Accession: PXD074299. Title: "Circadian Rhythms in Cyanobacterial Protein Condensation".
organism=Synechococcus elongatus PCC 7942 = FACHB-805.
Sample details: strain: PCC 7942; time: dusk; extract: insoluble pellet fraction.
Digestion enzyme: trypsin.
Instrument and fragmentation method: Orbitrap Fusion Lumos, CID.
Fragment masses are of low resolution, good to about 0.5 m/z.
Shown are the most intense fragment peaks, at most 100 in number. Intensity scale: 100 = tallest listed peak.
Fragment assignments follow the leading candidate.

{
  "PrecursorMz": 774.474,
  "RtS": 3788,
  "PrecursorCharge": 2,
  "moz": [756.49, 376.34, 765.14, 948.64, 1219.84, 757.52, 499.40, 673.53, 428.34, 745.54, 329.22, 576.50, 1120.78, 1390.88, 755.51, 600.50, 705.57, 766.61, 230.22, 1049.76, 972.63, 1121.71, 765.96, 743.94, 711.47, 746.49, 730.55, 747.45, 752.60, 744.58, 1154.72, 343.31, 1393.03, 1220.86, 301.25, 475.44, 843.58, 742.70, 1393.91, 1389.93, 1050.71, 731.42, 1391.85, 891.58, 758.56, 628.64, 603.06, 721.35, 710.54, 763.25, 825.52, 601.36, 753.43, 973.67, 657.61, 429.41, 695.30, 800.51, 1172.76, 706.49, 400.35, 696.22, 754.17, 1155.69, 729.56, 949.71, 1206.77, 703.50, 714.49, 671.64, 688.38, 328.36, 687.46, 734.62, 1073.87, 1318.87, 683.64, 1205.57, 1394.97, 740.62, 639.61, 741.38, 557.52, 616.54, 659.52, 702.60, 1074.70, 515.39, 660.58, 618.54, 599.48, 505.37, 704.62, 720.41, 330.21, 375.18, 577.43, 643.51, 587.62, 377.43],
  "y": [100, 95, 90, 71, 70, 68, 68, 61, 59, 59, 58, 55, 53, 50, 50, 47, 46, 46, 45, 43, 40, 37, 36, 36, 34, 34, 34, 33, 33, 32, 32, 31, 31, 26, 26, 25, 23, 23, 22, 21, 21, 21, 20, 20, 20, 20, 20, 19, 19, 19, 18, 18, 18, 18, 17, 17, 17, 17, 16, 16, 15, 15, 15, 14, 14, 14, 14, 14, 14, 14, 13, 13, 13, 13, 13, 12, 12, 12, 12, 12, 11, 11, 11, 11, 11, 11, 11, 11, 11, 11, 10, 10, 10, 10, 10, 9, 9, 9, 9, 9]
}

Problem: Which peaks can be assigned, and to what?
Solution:
ion	m/z
y1	376.34
y7	948.64
y10	1219.84
b3	499.40
b2	428.34
b1	329.22
y3	576.50
y9	1120.78
b4	600.50
y4	705.57
y8	1049.76
b8	972.63
y9 13C	1121.71
b6	744.58
b10-H2O	1154.72
y10 13C	1220.86
a1	301.25
y2	475.44
b7	843.58
y8 13C	1050.71
y6	891.58
b7-H2O	825.52
b4 13C	601.36
b8 13C	973.67
b5	657.61
b2 13C	429.41
b10	1172.76
y4 13C	706.49
a2	400.35
b10-H2O 13C	1155.69
y7 13C	949.71
y3 13C	577.43
y1 13C	377.43

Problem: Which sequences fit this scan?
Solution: {"(tmt)-VVATGSVETVK(tmt)": "99%"}

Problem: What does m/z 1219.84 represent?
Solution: The m/z 1219.84 peak is y10, meaning the last 10 residues (VATGSVETVK), charge 1+.

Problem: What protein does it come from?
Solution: ATPase (Synpcc7942_1639, Q31MQ0), residues 197 to 207.

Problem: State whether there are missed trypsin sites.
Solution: No site was missed.